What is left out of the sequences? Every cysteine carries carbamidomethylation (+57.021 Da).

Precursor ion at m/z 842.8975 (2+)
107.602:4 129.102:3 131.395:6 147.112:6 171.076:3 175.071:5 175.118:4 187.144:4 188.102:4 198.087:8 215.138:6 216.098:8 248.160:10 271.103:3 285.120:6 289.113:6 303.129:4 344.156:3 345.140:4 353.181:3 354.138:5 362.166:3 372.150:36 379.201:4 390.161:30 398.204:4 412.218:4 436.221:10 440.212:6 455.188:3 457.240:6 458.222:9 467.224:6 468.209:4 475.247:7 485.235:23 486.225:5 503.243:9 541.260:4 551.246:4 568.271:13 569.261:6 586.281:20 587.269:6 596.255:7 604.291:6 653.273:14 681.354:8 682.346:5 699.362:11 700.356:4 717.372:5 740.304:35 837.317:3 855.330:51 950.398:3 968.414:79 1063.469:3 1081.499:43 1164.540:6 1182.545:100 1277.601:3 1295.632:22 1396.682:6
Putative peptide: SSNTLTIIDSGCGMTK 99%
PTMs: only the fixed ones
Formula: C67H117N19O27S2
Calculated mass: 1683.7808 Da
Precursor mass error: -0.2 ppm
Cleavages seen: 14 of 15
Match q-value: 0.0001
Source protein: Histidine kinase/HSP90-like ATPase domain-containing protein (AXG93_4689s1050, A0A176WK91)
Residues: 78-93
Species: Marchantia polymorpha
Peak assignments:
147.11,y1+ +K
248.16,y2+ +T
379.20,y3+ +M
436.22,y4+ +G
596.26,y5+ +C
653.27,y6+ +G
740.30,y7+ +S
855.33,y8+ +D
968.41,y9+ +I
1081.50,y10+ +I
1182.55,y11+ +T
1295.63,y12+ +L
1396.68,y13+ +T
175.07,b2+ +SS
289.11,b3+ +N
390.16,b4+ +T
503.24,b5+ +L
604.29,b6+ +T
717.37,b7+ +I
129.10,y1-H2O+
837.32,y8-H2O+
950.40,y9-H2O+
1164.54,y11-H2O+
271.10,b3-H2O+
372.15,b4-H2O+
485.24,b5-H2O+
586.28,b6-H2O+
587.27,b6-NH3+
699.36,b7-H2O+
362.17,a4+
475.25,a5+
187.14,int(TL-CO)
188.10,int(NT-CO)
198.09,int(NT-H2O)
215.14,int(TL)
216.10,int(NT)
285.12,int(SNT-H2O)
303.13,int(SNT)

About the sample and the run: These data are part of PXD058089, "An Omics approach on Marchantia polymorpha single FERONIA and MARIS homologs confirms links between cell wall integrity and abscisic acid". Derived from Marchantia polymorpha. Recorded for this sample: run type: fraction series; material: thallus with rhizoids; pooled conditions: Tak-1, Tak-2, Mpfer-1, Mpmri-1; extract: strong cation exchange fractionation; fraction: SCX fraction 5. Digest: trypsin. Spectra were recorded on Q Exactive Plus using HCD fragmentation.